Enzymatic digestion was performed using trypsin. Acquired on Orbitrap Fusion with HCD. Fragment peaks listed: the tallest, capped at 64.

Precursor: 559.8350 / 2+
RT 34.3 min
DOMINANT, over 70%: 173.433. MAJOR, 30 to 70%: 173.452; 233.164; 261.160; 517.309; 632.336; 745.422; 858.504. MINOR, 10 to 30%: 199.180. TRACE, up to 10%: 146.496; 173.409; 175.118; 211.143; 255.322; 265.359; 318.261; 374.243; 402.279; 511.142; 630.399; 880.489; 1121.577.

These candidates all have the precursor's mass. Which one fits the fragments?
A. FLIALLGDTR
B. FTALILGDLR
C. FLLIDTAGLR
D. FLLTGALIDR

The answer is C. The number of matched b and y ions is 5 for A, 1 for B, 7 for C and 5 for D.

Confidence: 0.99
Fragment matches: 175.118: y1; 233.164: a2; 261.160: b2; 374.243: b3; 517.309: y5; 632.336: y6; 745.422: y7; 858.504: y8